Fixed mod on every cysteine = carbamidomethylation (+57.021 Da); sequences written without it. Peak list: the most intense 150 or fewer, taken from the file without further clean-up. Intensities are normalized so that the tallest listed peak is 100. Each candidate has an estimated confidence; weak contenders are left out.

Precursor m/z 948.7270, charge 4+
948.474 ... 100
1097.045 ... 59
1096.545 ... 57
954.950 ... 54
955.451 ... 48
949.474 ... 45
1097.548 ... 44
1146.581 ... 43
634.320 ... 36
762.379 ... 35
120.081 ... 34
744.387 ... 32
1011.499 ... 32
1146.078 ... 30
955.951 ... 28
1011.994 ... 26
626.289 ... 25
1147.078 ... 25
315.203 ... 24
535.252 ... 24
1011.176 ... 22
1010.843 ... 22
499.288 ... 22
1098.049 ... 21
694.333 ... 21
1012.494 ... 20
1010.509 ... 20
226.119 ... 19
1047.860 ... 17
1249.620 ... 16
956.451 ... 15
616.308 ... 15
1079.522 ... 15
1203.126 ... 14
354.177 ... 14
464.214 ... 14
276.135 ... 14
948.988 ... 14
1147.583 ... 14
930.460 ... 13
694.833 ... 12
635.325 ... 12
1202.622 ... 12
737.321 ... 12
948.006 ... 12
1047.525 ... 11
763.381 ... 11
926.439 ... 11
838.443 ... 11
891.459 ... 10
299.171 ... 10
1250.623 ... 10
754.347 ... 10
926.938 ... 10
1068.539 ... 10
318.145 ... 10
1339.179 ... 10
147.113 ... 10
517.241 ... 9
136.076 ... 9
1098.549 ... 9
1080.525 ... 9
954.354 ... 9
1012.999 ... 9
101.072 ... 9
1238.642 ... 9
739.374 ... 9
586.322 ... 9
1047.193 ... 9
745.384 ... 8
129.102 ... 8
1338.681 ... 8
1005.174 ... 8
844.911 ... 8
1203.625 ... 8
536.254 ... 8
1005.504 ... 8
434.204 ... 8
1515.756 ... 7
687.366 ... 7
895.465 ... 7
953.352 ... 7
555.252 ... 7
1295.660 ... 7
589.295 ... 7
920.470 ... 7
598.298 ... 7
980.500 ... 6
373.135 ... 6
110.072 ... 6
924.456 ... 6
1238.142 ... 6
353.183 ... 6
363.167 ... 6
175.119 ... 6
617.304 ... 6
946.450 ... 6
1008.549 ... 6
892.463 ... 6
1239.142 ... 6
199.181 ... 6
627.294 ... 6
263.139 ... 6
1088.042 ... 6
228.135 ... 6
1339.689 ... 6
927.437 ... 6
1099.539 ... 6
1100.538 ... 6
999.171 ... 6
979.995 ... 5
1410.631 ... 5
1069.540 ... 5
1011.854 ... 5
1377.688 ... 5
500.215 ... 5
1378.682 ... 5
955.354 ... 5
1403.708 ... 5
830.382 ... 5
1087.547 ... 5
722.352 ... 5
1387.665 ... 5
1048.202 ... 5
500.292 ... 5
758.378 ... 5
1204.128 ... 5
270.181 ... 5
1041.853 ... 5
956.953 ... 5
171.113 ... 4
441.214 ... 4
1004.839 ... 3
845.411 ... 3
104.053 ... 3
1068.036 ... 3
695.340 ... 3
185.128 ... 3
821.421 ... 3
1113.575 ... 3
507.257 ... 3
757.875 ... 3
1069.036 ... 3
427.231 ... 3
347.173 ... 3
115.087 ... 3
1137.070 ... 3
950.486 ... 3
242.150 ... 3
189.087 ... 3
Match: TSFQAVQPQQSNALVGLLGYSSHQGLMGFGTSPSPAK with an M+1 precursor
Chance of being right: 90%
Other candidates: n/a
Monoisotopic mass: 3789.8785 Da
Backbone bonds with an ion: 25 of 36
Protein match: Serine/threonine-protein kinase mTOR (MTOR, P42345)
Position in protein: 317-353
Taxon: Homo sapiens
Neutral mass: 3790.879 Da (M+1 peak)
Residues whose order the peaks leave open: T1-S2, F3-Q4, P8-Q10, S11-N12, G25-L26, M27-G28, P33-S34, P35-A36
Matched peaks:
147.113: y1
315.203: y3
499.288: y5
586.322: y6
687.366: y7
744.387: y8
891.459: y9
1079.522: y11
1249.620: y13
1377.688: y14
757.875: y15(2+)
844.911: y17(2+)
926.439: y18(2+)
954.950: y19(2+)
1068.036: y21(2+)
1096.545: y22(2+)
1146.078: y23(2+)
1202.622: y24(2+)
1238.142: y25(2+)
1338.681: y27(2+)
1010.509: y30(3+)
189.087: b2
464.214: b4
535.252: b5
634.320: b6
762.379: b7
1387.665: b13
129.102: y1-18
1087.547: y22-18(2+)
1137.070: y23-18(2+)
318.145: b3-18
517.241: b5-18
616.308: b6-18
1515.756: b29-17(2+)
507.257: a5
948.474: precursor(4+)
171.113: internal AV
185.128: internal AL
226.119: internal QP
228.135: internal VQ
270.181: internal LVG
276.135: internal FQ
299.171: internal QAV
347.173: internal FQA
353.183: internal PSPA
354.177: internal QPQ
363.167: internal SFQ
427.231: internal QAVQ
434.204: internal SFQA
555.252: internal PQQSN
626.289: internal PQQSNA
101.072: Q immonium
104.053: M immonium
110.072: H immonium
120.081: F immonium
136.076: Y immonium
500.292: y5 iso1
536.254: b5 iso1
627.294: internal PQQSNA iso1
635.325: b6 iso1
745.384: y8 iso1
758.378: y15(2+) iso1
763.381: b7 iso1
845.411: y17(2+) iso1
892.463: y9 iso1
926.938: y18(2+) iso1
927.437: y18(2+) iso2
955.451: y19(2+) iso1
955.951: y19(2+) iso2
956.451: y19(2+) iso3
1010.843: y30(3+) iso1
1011.176: y30(3+) iso2
1068.539: y21(2+) iso1
1069.036: y21(2+) iso2
1069.540: y21(2+) iso3
1080.525: y11 iso1
1088.042: y22-18(2+) iso1
1097.045: y22(2+) iso1
1097.548: y22(2+) iso2
1098.049: y22(2+) iso3
1146.581: y23(2+) iso1
1147.078: y23(2+) iso2
1147.583: y23(2+) iso3
1203.126: y24(2+) iso1
1203.625: y24(2+) iso2
1204.128: y24(2+) iso3
1238.642: y25(2+) iso1
1239.142: y25(2+) iso2
1250.623: y13 iso1
1339.179: y27(2+) iso1
1339.689: y27(2+) iso2
1378.682: y14 iso1

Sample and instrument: The sample was taken from Homo sapiens. Recorded for this sample: material: kidney tissue; method: LC-MS/MS, Q Exactive HF. MS2 fragmentation method: HCD.